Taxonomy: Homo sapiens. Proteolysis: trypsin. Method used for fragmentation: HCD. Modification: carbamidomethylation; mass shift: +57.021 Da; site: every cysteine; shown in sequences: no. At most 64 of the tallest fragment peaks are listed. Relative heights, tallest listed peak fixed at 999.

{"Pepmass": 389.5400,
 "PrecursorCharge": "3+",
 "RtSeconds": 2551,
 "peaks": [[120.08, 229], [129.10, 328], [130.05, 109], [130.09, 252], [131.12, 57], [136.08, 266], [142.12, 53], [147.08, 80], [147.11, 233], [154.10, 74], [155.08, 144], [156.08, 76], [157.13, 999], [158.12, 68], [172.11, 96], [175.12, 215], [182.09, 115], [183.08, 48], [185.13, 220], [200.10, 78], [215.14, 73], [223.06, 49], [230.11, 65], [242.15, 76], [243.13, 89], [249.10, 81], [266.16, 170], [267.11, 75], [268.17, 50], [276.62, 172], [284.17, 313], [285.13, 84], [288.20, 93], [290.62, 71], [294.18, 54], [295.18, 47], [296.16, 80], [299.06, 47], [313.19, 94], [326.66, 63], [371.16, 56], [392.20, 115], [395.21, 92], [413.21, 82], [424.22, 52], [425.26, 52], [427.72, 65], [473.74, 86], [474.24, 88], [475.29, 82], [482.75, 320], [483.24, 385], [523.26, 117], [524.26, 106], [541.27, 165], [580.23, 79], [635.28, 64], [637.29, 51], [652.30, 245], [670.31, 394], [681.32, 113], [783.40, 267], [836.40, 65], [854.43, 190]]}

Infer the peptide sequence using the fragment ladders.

Precursor m/z 389.5400, charge 3+, neutral mass 1165.598 Da.

Start at 19.018 (water plus a proton) and follow the y series from the C-terminus:
y1 147.11: +128.09 = K
y2 284.17: +137.06 = H
y3 413.21: +129.04 = E
y4 541.27: +128.06 = Q
y5 670.31: +129.04 = tentatively E
y6 783.40: +113.09 = L/I
y7 854.43: +71.03 = A
Difference between MH+ and the last y ion: 312.18 = an unread stretch

b ions in order from the N-terminus, measured from a proton (1.007):
b2 185.13: +184.12 = a gap that fits A + L/I (order open)
b3 313.19: +128.06 = Q

The steps fix [gap 184.12]QAL[gap 129.04]QEHK, where a mass stands for residues that they leave open. I and L are not distinguished.

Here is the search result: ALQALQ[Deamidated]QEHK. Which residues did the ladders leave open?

AL weighs 184.121, for the gap of 184.12.
Q[Deamidated] weighs 129.043, for the gap of 129.04.
Peptide mass: 1165.609 Da (calculated).

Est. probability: 0.90
Marked peaks:
129.10  y1-H2O
130.09  y1-NH3
147.11  y1
157.13  a2
172.11  int QA-CO
185.13  b2
200.10  int QA
215.14  int LQ[Deamidated]-CO
242.15  int LQ
243.13  int LQ[Deamidated]
249.10  int EH-H2O
266.16  y2-H2O
267.11  int EH
284.17  y2
295.18  b3-H2O
296.16  b3-NH3
313.19  b3
326.66  y5-H2O++
392.20  y6++
413.21  y3
427.72  y7++
482.75  y8-H2O++
483.24  y8-NH3++
523.26  y4-H2O
541.27  y4
652.30  y5-H2O
670.31  y5
783.40  y6
854.43  y7